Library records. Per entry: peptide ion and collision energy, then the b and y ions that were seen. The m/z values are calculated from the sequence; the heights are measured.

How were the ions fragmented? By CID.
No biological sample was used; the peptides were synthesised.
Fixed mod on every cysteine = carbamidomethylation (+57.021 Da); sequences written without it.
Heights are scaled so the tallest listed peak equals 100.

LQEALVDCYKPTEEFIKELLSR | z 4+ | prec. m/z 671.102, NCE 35
814.086;100.00 [y20³⁺] 771.072;18.99 [y19³⁺]
747.393;9.00 [y18³⁺] 638.333;6.00 [y15³⁺]
709.853;5.00 [b12²⁺] 242.150;3.00 [b2]
709.698;3.00 [y17³⁺] 856.772;3.00 [y21³⁺]
731.401;2.00 [y12²⁺] 676.675;1.00 [y16³⁺]
1014.509;1.00 [y16²⁺]

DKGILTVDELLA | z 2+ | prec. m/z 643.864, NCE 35
599.340;100.00 [b11²⁺] 1084.589;93.02 [b10]
727.435;39.99 [b7] 527.319;38.99 [b5]
542.798;29.00 [b10²⁺] 586.350;28.00 [y11²⁺]
760.409;25.00 [y7] 628.366;22.00 [b6]
873.493;21.00 [y8] 560.293;16.00 [y5]
414.235;14.00 [b4] 971.504;12.00 [b9]
842.462;8.00 [b8] 203.139;7.00 [y2]
659.361;7.00 [y6] 445.266;4.00 [y4]
1043.598;4.00 [y10] 316.223;3.00 [y3]
486.256;3.00 [b9²⁺] 244.129;2.00 [b2]
1197.672;1.00 [b11]

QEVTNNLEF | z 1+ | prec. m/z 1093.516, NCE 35
928.437;100.00 [b8] 737.346;51.86 [y6]
572.267;40.75 [b5] 799.394;37.04 [b7]
836.415;29.64 [y7] 636.299;18.52 [y5]
686.310;14.82 [b6] 357.177;7.41 [b3]
458.225;3.70 [b4]

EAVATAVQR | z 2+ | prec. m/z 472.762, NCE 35
574.331;100.00 [y5] 645.368;95.75 [y6]
303.178;74.46 [y2] 402.246;70.21 [y3]
175.119;23.40 [y1] 300.155;23.40 [b3]
372.722;21.28 [y7²⁺] 744.436;21.28 [y7]
201.087;19.15 [b2] 371.193;14.89 [b4]
543.277;10.64 [b6] 323.188;8.51 [y6²⁺]
408.240;6.38 [y8²⁺] 642.346;6.38 [b7]
770.404;4.25 [b8] 287.669;2.13 [y5²⁺]

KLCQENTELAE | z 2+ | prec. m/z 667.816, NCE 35
594.290;100.00 [b10²⁺] 1116.535;41.99 [b9]
558.771;23.00 [b9²⁺] 1003.451;23.00 [b8]
1187.573;12.00 [b10] 219.098;11.00 [y2]
659.318;11.00 [b5] 332.182;5.00 [y3]
530.276;5.00 [b4] 874.409;5.00 [b7]
402.217;4.00 [b3] 773.361;4.00 [b6]
502.229;3.00 [b8²⁺] 562.272;3.00 [y5]
461.224;2.00 [y4] 805.357;2.00 [y7]
933.416;2.00 [y8] 1093.447;2.00 [y9]

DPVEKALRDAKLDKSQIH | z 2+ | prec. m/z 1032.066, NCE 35
974.552;100.00 [y17²⁺] 954.531;50.00 [b17²⁺]
1451.785;13.00 [b13] 612.346;10.00 [y5]
909.515;10.00 [b8] 1336.758;10.00 [b12]
897.989;9.00 [b16²⁺] 840.457;8.00 [y7]
727.373;4.00 [y6] 811.970;4.00 [y14²⁺]
1223.674;4.00 [b11] 484.251;3.00 [y4]
1039.589;3.00 [y9] 1579.880;3.00 [b14]
726.396;2.00 [b13²⁺] 790.444;2.00 [b14²⁺]
876.492;2.00 [y15²⁺] 968.552;2.00 [y8]
1095.579;2.00 [b10] 1154.616;2.00 [y10]
1423.802;1.00 [y12]